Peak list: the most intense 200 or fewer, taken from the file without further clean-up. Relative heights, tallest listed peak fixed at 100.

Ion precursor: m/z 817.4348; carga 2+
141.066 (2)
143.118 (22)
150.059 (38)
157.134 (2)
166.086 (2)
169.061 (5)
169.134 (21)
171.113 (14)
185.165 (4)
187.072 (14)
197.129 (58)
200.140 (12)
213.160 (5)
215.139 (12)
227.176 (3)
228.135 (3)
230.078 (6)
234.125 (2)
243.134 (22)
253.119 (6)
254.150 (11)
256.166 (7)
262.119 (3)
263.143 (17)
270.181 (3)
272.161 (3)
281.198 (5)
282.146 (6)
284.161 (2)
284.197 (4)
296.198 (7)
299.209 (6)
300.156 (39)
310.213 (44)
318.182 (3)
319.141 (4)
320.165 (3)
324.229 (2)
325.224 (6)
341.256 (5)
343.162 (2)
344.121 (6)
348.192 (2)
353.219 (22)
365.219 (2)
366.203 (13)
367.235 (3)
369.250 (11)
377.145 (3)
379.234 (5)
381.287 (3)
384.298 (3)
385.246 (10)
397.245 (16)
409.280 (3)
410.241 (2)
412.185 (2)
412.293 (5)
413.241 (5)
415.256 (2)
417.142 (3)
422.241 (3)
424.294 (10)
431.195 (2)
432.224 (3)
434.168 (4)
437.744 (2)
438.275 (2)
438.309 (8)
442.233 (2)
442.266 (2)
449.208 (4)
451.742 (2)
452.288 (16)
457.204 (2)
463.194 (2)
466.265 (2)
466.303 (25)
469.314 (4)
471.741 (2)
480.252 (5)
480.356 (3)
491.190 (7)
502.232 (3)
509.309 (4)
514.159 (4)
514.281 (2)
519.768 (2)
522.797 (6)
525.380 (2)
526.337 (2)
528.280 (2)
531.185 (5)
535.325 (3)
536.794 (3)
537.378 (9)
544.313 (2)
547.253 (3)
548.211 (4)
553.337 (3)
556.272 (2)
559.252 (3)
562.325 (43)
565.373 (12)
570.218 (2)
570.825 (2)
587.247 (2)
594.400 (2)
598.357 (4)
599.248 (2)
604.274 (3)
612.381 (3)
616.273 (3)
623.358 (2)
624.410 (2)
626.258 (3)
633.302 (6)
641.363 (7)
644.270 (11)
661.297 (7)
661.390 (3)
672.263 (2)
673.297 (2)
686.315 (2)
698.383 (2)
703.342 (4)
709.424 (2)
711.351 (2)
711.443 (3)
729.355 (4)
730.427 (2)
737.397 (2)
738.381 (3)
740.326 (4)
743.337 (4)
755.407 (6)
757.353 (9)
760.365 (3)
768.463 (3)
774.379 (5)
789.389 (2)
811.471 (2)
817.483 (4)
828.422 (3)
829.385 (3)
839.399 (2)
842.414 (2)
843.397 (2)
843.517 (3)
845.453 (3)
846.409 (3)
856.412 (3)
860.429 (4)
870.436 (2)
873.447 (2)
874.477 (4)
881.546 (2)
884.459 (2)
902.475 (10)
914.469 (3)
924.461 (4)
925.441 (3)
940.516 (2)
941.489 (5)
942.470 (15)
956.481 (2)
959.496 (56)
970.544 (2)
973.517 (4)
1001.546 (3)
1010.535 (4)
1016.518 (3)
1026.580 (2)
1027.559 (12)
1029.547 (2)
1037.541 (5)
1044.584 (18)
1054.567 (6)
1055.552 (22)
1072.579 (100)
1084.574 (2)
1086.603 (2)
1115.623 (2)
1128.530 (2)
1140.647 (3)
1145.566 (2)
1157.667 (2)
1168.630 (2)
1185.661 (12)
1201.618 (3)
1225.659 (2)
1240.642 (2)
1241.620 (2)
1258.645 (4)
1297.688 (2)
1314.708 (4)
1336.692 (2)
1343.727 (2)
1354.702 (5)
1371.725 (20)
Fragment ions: 150.059 is y1 +M, 263.143 is y2 +L, 320.165 is y3 +G, 449.208 is y4 +E, 200.140 is b2 +AK, 299.209 is b3 +V, 412.293 is b4 +I, 526.337 is b5 +N, 641.363 is b6 +D, 755.407 is b7 +N, 902.475 is b8 +F, 451.742 is b8²⁺, 959.496 is b9 +G, 480.252 is b9²⁺, 1072.579 is b10 +I, 536.794 is b10²⁺, 1185.661 is b11 +I, 1314.708 is b12 +E, 1371.725 is b13 +G, 431.195 is y4-H2O, 281.198 is b3-H2O, 509.309 is b5-NH3, 623.358 is b6-H2O, 737.397 is b7-H2O, 738.381 is b7-NH3, 884.459 is b8-H2O, 941.489 is b9-H2O, 942.470 is b9-NH3, 471.741 is b9-NH3²⁺, 1054.567 is b10-H2O, 1055.552 is b10-NH3, 528.280 is b10-NH3²⁺, 1168.630 is b11-NH3, 1297.688 is b12-NH3, 1354.702 is b13-NH3, 384.298 is a4, 874.477 is a8, 1044.584 is a10, 1157.667 is a11, 1343.727 is a13, 282.146 is IEG-H2O internal, 284.197 is GII internal, 300.156 is IEG internal, 318.182 is FGI internal, 319.141 is NFG internal, 341.256 is KVI internal, 343.162 is IND internal, 344.121 is NDN internal, 377.145 is DNF internal, 413.241 is GIIE internal, 432.224 is NFGI internal, 434.168 is DNFG internal, 442.233 is VIND internal, 457.204 is INDN internal, 491.190 is NDNF internal
Candidate peptides:
  AKVINDNFGIIEGLM (0.99)
Modifications: none | Chemical formula: C73H120N18O22S | Calculated mass: 1632.8545 Da | Error: +0.3 ppm | Intensity explained: 39% | Backbone bonds with an ion: 13 of 14 | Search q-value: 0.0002 | Order not fixed by the main ion series: A1-K2

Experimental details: Source organism: Caenorhabditis elegans. Conditions of this sample: strain: syp-4::ha(ie29); gfp::cosa-1(meIs8); genotype: HA-tagged SYP-4, GFP-tagged COSA-1; material: meiotic nuclei from germline; time: young adult (48 hours after L1); medium: peptone-enriched nematode growth medium with E. coli OP50; treatment: bait: anti-HA antibody (SYP-4::HA); extract: anti-HA immunoprecipitation, in-gel digestion. The protein sample was treated with chymotrypsin for digestion.